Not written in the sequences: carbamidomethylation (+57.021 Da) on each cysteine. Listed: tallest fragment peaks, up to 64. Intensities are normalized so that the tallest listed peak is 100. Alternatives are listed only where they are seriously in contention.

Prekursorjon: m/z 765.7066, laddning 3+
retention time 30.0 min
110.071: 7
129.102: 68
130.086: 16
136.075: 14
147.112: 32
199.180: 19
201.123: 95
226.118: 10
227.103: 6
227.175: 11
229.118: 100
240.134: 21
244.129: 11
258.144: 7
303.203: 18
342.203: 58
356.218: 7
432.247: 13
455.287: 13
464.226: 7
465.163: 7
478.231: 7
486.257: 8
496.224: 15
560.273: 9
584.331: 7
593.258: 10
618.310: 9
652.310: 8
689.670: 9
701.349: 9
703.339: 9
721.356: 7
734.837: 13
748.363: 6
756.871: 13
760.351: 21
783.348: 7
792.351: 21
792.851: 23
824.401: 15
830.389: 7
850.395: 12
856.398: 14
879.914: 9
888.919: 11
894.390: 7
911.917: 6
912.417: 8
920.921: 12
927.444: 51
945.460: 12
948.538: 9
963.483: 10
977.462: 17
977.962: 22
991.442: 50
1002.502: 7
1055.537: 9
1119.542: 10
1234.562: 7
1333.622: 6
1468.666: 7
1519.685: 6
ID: DIIIEKN[Deamidated]AYDKPEM[Oxidation]GEEGVK [98%]
Calculated mass: 2294.0988 Da
Matched intensity: 89%
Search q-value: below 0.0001
Peak annotations:
y1-H2O 129.102
y1-NH3 130.086
imm(Y) 136.075
y1 147.112
int. II-CO 199.180
a2 201.123
int. PE 227.103
int. II 227.175
b2 229.118
int. EK-H2O 240.134
int. KN[Deamidated] 244.129
int. EK 258.144
y3 303.203
b3 342.203
int. IIE 356.218
y4 432.247
b4 455.287
y9-CH4SO++ 464.226
int. N[Deamidated]AYD 465.163
int. KN[Deamidated]AY 478.231
int. IEKN[Deamidated] 486.257
y9++ 496.224
y10++ 560.273
b5 584.331
y6 618.310
y18+++ 689.670
y7-CH4SO 701.349
y13++ 734.837
y14-CH4SO++ 760.351
y14-H2O++ 783.348
y14++ 792.351
y14++ isotope 792.851
y15-CH4SO++ 824.401
y8-CH4SO 830.389
y15++ 856.398
y16-CH4SO++ 888.919
y8 894.390
y16-H2O++ 911.917
y16-H2O++ isotope 912.417
y16++ 920.921
y9-CH4SO 927.444
y17-CH4SO++ 945.460
y17++ 977.462
y17++ isotope 977.962
y9 991.442
y10-CH4SO 1055.537
y10 1119.542
y11 1234.562
y12-CH4SO 1333.622
y13 1468.666

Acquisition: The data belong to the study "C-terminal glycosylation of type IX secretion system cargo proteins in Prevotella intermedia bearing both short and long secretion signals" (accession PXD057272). Species: Prevotella intermedia ATCC 25611 = DSM 20706. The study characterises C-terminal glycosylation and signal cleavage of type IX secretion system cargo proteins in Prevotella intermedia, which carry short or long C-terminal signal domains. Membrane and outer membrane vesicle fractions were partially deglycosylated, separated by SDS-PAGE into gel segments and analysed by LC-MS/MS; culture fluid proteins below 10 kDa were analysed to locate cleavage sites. The sample: strain: ATCC 25611; medium: brain-heart infusion and tryptic soy broth with hemin, vitamin K and cysteine; time: 24 h growth. Peptides were generated by digestion with trypsin. The measurements were made on Orbitrap Fusion Lumos.